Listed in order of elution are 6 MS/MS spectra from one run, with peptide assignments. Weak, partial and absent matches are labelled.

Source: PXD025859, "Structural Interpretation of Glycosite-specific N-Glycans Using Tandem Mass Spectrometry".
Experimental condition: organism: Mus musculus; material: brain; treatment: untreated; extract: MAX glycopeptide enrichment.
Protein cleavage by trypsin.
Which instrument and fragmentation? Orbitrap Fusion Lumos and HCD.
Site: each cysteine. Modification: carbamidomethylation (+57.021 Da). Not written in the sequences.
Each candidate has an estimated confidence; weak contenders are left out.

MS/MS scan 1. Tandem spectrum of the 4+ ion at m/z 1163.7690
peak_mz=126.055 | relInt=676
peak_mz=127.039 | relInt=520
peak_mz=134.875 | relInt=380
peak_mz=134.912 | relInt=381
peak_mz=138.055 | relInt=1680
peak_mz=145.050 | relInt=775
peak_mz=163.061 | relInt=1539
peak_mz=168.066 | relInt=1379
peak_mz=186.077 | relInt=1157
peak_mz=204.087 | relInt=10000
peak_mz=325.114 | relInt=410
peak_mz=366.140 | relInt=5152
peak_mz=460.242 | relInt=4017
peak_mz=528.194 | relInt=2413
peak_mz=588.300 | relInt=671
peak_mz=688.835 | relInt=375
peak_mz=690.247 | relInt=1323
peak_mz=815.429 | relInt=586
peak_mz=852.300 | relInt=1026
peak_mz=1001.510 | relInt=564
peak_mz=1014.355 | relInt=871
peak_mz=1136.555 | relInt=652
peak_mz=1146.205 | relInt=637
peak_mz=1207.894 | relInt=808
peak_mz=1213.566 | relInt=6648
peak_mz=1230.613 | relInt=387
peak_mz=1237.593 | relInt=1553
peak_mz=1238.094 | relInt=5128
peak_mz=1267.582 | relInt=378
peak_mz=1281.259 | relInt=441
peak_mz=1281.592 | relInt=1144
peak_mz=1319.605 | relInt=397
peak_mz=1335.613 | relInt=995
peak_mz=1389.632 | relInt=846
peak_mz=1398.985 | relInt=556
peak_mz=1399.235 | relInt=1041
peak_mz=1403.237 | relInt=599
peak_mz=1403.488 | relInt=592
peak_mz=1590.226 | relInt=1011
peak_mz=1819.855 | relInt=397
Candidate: VSPDHQPQPQYVSYNQSSYTQWNLQPDTK with an N-glycan of about 1216 Da, composition not settled - highly likely, 90%
Observed mass: 4651.047 Da
Fragment matches:
peak_mz=126.055 | relInt=676 | assignment=?
peak_mz=127.039 | relInt=520 | assignment=?
peak_mz=134.875 | relInt=380 | assignment=?
peak_mz=134.912 | relInt=381 | assignment=?
peak_mz=138.055 | relInt=1680 | assignment=ox HexNAc fragment
peak_mz=145.050 | relInt=775 | assignment=?
peak_mz=163.061 | relInt=1539 | assignment=?
peak_mz=168.066 | relInt=1379 | assignment=ox HexNAc-2H2O
peak_mz=186.077 | relInt=1157 | assignment=ox HexNAc-H2O
peak_mz=204.087 | relInt=10000 | assignment=ox HexNAc
peak_mz=325.114 | relInt=410 | assignment=?
peak_mz=366.140 | relInt=5152 | assignment=ox HexHexNAc
peak_mz=460.242 | relInt=4017 | assignment=y4
peak_mz=528.194 | relInt=2413 | assignment=ox Hex2HexNAc
peak_mz=588.300 | relInt=671 | assignment=y5
peak_mz=688.835 | relInt=375 | assignment=b12^2+
peak_mz=690.247 | relInt=1323 | assignment=?
peak_mz=815.429 | relInt=586 | assignment=y7
peak_mz=852.300 | relInt=1026 | assignment=?
peak_mz=1001.510 | relInt=564 | assignment=y8
peak_mz=1014.355 | relInt=871 | assignment=?
peak_mz=1136.555 | relInt=652 | assignment=?
peak_mz=1146.205 | relInt=637 | assignment=?
peak_mz=1207.894 | relInt=808 | assignment=?
peak_mz=1213.566 | relInt=6648 | assignment=?
peak_mz=1230.613 | relInt=387 | assignment=y10
peak_mz=1237.593 | relInt=1553 | assignment=?
peak_mz=1238.094 | relInt=5128 | assignment=?
peak_mz=1267.582 | relInt=378 | assignment=?
peak_mz=1281.259 | relInt=441 | assignment=Y2^3+
peak_mz=1281.592 | relInt=1144 | assignment=Y2^3+ isotope
peak_mz=1319.605 | relInt=397 | assignment=?
peak_mz=1335.613 | relInt=995 | assignment=?
peak_mz=1389.632 | relInt=846 | assignment=?
peak_mz=1398.985 | relInt=556 | assignment=?
peak_mz=1399.235 | relInt=1041 | assignment=?
peak_mz=1403.237 | relInt=599 | assignment=?
peak_mz=1403.488 | relInt=592 | assignment=?
peak_mz=1590.226 | relInt=1011 | assignment=?
peak_mz=1819.855 | relInt=397 | assignment=Y1^2+

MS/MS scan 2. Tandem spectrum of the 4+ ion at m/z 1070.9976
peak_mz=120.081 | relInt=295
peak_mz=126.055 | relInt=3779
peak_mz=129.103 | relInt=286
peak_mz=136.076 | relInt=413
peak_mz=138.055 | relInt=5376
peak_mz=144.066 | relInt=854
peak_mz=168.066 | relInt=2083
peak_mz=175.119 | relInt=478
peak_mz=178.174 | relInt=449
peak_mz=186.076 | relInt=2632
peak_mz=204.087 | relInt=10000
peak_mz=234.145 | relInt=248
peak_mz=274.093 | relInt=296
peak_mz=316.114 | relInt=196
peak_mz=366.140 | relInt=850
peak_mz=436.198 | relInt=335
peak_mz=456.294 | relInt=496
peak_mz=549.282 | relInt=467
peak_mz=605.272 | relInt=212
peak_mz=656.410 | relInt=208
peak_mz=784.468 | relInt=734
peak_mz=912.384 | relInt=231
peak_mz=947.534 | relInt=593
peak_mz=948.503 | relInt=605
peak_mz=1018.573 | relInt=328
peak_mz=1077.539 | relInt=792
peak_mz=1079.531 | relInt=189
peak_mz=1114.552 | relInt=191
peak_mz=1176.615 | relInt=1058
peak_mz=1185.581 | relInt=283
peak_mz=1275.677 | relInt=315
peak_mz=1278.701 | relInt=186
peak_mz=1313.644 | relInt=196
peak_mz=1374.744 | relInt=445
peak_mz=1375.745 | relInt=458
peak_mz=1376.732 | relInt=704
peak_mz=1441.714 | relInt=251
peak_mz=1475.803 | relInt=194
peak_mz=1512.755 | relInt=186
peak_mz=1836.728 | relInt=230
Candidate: unassigned
Observed mass: 4279.961 Da

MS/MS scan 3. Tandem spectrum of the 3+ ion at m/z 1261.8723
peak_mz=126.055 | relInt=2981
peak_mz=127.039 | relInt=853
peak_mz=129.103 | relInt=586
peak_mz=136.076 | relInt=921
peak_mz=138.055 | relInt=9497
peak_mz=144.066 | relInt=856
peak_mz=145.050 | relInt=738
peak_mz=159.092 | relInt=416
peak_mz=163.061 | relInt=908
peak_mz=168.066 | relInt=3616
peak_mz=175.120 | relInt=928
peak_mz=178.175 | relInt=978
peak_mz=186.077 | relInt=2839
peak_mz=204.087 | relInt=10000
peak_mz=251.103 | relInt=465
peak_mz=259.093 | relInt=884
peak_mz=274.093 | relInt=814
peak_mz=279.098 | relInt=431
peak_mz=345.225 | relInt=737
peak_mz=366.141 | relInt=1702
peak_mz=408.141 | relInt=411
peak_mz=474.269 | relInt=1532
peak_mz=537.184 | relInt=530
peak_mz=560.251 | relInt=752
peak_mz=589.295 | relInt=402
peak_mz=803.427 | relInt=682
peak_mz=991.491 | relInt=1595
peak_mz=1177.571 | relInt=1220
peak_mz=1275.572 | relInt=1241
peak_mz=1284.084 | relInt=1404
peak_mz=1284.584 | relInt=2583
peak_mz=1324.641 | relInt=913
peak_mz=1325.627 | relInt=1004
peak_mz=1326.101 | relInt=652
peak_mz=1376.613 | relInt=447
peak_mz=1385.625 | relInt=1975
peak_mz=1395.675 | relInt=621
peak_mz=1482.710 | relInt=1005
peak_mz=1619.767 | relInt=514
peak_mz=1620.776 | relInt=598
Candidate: GNYGWQAGNHSAFWGMTLDEGIR carrying about 1216 Da of N-glycan of unsettled composition - highly likely, 90%
Observed mass: 3782.595 Da
Fragment matches:
peak_mz=126.055 | relInt=2981 | assignment=?
peak_mz=127.039 | relInt=853 | assignment=?
peak_mz=129.103 | relInt=586 | assignment=?
peak_mz=136.076 | relInt=921 | assignment=imm(Y)
peak_mz=138.055 | relInt=9497 | assignment=ox HexNAc fragment
peak_mz=144.066 | relInt=856 | assignment=ox HexNAc fragment
peak_mz=145.050 | relInt=738 | assignment=?
peak_mz=159.092 | relInt=416 | assignment=imm(W)
peak_mz=163.061 | relInt=908 | assignment=?
peak_mz=168.066 | relInt=3616 | assignment=ox HexNAc-2H2O
peak_mz=175.120 | relInt=928 | assignment=y1
peak_mz=178.175 | relInt=978 | assignment=?
peak_mz=186.077 | relInt=2839 | assignment=ox HexNAc-H2O
peak_mz=204.087 | relInt=10000 | assignment=ox HexNAc
peak_mz=251.103 | relInt=465 | assignment=?
peak_mz=259.093 | relInt=884 | assignment=?
peak_mz=274.093 | relInt=814 | assignment=?
peak_mz=279.098 | relInt=431 | assignment=?
peak_mz=345.225 | relInt=737 | assignment=y3
peak_mz=366.141 | relInt=1702 | assignment=ox HexHexNAc
peak_mz=408.141 | relInt=411 | assignment=?
peak_mz=474.269 | relInt=1532 | assignment=y4
peak_mz=537.184 | relInt=530 | assignment=?
peak_mz=560.251 | relInt=752 | assignment=?
peak_mz=589.295 | relInt=402 | assignment=y5
peak_mz=803.427 | relInt=682 | assignment=y7
peak_mz=991.491 | relInt=1595 | assignment=y9
peak_mz=1177.571 | relInt=1220 | assignment=y10
peak_mz=1275.572 | relInt=1241 | assignment=?
peak_mz=1284.084 | relInt=1404 | assignment=Y0^2+
peak_mz=1284.584 | relInt=2583 | assignment=Y0^2+ isotope
peak_mz=1324.641 | relInt=913 | assignment=y11
peak_mz=1325.627 | relInt=1004 | assignment=?
peak_mz=1326.101 | relInt=652 | assignment=?
peak_mz=1376.613 | relInt=447 | assignment=?
peak_mz=1385.625 | relInt=1975 | assignment=Y1^2+
peak_mz=1395.675 | relInt=621 | assignment=y12
peak_mz=1482.710 | relInt=1005 | assignment=y13
peak_mz=1619.767 | relInt=514 | assignment=y14
peak_mz=1620.776 | relInt=598 | assignment=y14 isotope

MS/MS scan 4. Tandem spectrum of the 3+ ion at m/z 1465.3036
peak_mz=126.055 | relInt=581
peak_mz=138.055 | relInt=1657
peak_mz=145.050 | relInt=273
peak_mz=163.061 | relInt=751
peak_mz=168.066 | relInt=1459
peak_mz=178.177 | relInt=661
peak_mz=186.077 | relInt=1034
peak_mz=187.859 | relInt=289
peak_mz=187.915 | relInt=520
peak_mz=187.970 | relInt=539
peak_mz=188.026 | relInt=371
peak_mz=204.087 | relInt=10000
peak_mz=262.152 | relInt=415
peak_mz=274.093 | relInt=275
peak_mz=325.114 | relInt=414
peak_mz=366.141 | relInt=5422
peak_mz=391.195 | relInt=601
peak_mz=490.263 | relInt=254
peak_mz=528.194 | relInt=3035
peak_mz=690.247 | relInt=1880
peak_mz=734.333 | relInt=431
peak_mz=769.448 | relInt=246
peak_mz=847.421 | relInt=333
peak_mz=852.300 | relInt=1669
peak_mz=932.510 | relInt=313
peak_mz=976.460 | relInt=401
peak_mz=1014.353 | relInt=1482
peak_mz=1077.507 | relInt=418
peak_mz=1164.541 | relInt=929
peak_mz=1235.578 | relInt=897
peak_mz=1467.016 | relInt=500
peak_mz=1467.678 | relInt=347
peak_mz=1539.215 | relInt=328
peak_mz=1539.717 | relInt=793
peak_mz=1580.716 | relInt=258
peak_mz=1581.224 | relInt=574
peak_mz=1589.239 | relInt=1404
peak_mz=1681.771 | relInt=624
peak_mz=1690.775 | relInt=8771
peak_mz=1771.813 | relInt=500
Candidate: LVIQSLDYSDQGNYSCVASTELDEVESR carrying about 1216 Da of N-glycan of unsettled composition - highly likely, 90%
Observed mass: 4392.889 Da
Fragment matches:
peak_mz=126.055 | relInt=581 | assignment=?
peak_mz=138.055 | relInt=1657 | assignment=ox HexNAc fragment
peak_mz=145.050 | relInt=273 | assignment=?
peak_mz=163.061 | relInt=751 | assignment=?
peak_mz=168.066 | relInt=1459 | assignment=ox HexNAc-2H2O
peak_mz=178.177 | relInt=661 | assignment=?
peak_mz=186.077 | relInt=1034 | assignment=ox HexNAc-H2O
peak_mz=187.859 | relInt=289 | assignment=?
peak_mz=187.915 | relInt=520 | assignment=?
peak_mz=187.970 | relInt=539 | assignment=?
peak_mz=188.026 | relInt=371 | assignment=?
peak_mz=204.087 | relInt=10000 | assignment=ox HexNAc
peak_mz=262.152 | relInt=415 | assignment=y2
peak_mz=274.093 | relInt=275 | assignment=?
peak_mz=325.114 | relInt=414 | assignment=?
peak_mz=366.141 | relInt=5422 | assignment=ox HexHexNAc
peak_mz=391.195 | relInt=601 | assignment=y3
peak_mz=490.263 | relInt=254 | assignment=y4
peak_mz=528.194 | relInt=3035 | assignment=ox Hex2HexNAc
peak_mz=690.247 | relInt=1880 | assignment=?
peak_mz=734.333 | relInt=431 | assignment=y6
peak_mz=769.448 | relInt=246 | assignment=b7
peak_mz=847.421 | relInt=333 | assignment=y7
peak_mz=852.300 | relInt=1669 | assignment=?
peak_mz=932.510 | relInt=313 | assignment=b8
peak_mz=976.460 | relInt=401 | assignment=y8
peak_mz=1014.353 | relInt=1482 | assignment=?
peak_mz=1077.507 | relInt=418 | assignment=y9
peak_mz=1164.541 | relInt=929 | assignment=y10
peak_mz=1235.578 | relInt=897 | assignment=y11
peak_mz=1467.016 | relInt=500 | assignment=?
peak_mz=1467.678 | relInt=347 | assignment=?
peak_mz=1539.215 | relInt=328 | assignment=?
peak_mz=1539.717 | relInt=793 | assignment=?
peak_mz=1580.716 | relInt=258 | assignment=?
peak_mz=1581.224 | relInt=574 | assignment=?
peak_mz=1589.239 | relInt=1404 | assignment=Y0^2+
peak_mz=1681.771 | relInt=624 | assignment=?
peak_mz=1690.775 | relInt=8771 | assignment=Y1^2+
peak_mz=1771.813 | relInt=500 | assignment=?

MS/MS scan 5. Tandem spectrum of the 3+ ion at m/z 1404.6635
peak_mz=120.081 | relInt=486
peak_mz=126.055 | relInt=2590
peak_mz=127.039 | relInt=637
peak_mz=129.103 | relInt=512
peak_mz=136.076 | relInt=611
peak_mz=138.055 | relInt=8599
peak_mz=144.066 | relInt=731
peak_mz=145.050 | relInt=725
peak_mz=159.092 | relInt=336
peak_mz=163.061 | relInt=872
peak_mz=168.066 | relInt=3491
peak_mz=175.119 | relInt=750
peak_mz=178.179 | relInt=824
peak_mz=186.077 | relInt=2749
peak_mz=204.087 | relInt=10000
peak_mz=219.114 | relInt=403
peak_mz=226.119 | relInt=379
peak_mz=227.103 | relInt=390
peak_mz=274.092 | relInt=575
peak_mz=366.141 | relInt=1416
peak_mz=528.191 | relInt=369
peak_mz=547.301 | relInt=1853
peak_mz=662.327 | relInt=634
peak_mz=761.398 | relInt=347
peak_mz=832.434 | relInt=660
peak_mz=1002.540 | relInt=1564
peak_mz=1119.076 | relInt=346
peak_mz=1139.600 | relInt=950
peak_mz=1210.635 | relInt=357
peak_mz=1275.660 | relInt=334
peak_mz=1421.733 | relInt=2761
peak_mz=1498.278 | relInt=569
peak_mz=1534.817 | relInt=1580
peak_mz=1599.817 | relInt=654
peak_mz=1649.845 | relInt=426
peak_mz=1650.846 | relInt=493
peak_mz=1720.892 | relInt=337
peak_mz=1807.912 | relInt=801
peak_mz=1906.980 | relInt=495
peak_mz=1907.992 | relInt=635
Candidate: AFIN(HexNAc2Hex5)GTGVETVVSADLPNAHGLAVDWVSR - highly likely, 90%
Molecular formula: C179H283N39O77
Cleavages seen: 15 of 28
Observed mass: 4210.969 Da
Fragment matches:
peak_mz=120.081 | relInt=486 | assignment=imm(F)
peak_mz=126.055 | relInt=2590 | assignment=?
peak_mz=127.039 | relInt=637 | assignment=?
peak_mz=129.103 | relInt=512 | assignment=?
peak_mz=136.076 | relInt=611 | assignment=?
peak_mz=138.055 | relInt=8599 | assignment=ox HexNAc fragment
peak_mz=144.066 | relInt=731 | assignment=ox HexNAc fragment
peak_mz=145.050 | relInt=725 | assignment=?
peak_mz=159.092 | relInt=336 | assignment=imm(W)
peak_mz=163.061 | relInt=872 | assignment=?
peak_mz=168.066 | relInt=3491 | assignment=ox HexNAc-2H2O
peak_mz=175.119 | relInt=750 | assignment=y1
peak_mz=178.179 | relInt=824 | assignment=?
peak_mz=186.077 | relInt=2749 | assignment=ox HexNAc-H2O
peak_mz=204.087 | relInt=10000 | assignment=ox HexNAc
peak_mz=219.114 | relInt=403 | assignment=b2
peak_mz=226.119 | relInt=379 | assignment=?
peak_mz=227.103 | relInt=390 | assignment=?
peak_mz=274.092 | relInt=575 | assignment=?
peak_mz=366.141 | relInt=1416 | assignment=ox HexHexNAc
peak_mz=528.191 | relInt=369 | assignment=ox Hex2HexNAc
peak_mz=547.301 | relInt=1853 | assignment=y4
peak_mz=662.327 | relInt=634 | assignment=y5
peak_mz=761.398 | relInt=347 | assignment=y6
peak_mz=832.434 | relInt=660 | assignment=y7
peak_mz=1002.540 | relInt=1564 | assignment=y9
peak_mz=1119.076 | relInt=346 | assignment=?
peak_mz=1139.600 | relInt=950 | assignment=y10
peak_mz=1210.635 | relInt=357 | assignment=y11
peak_mz=1275.660 | relInt=334 | assignment=b13
peak_mz=1421.733 | relInt=2761 | assignment=y13
peak_mz=1498.278 | relInt=569 | assignment=Y0^2+
peak_mz=1534.817 | relInt=1580 | assignment=y14
peak_mz=1599.817 | relInt=654 | assignment=Y1^2+
peak_mz=1649.845 | relInt=426 | assignment=y15
peak_mz=1650.846 | relInt=493 | assignment=y15 isotope
peak_mz=1720.892 | relInt=337 | assignment=y16
peak_mz=1807.912 | relInt=801 | assignment=y17
peak_mz=1906.980 | relInt=495 | assignment=y18
peak_mz=1907.992 | relInt=635 | assignment=y18 isotope

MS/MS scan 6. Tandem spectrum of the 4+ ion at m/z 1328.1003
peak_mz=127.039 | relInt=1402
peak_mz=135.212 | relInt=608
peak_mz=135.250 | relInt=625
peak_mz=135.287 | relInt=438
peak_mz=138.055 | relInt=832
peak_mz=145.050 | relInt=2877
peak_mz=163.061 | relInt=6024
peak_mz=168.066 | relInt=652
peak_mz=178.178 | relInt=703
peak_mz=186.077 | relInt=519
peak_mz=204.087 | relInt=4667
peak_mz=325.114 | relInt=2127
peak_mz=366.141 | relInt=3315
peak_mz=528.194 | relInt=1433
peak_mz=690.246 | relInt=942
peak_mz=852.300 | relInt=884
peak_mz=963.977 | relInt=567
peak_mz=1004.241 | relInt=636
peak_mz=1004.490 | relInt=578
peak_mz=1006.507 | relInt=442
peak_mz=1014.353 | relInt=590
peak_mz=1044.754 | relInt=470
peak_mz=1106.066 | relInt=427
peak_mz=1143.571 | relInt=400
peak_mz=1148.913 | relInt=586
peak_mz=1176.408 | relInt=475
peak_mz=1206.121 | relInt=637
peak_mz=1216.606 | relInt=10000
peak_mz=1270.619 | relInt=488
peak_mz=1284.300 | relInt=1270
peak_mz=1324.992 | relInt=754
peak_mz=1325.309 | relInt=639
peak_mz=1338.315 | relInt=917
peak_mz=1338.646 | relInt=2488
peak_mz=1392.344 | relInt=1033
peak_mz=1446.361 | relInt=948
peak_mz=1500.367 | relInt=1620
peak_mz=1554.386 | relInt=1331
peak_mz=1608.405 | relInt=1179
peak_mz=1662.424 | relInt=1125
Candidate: no reliable match
Observed mass: 5308.372 Da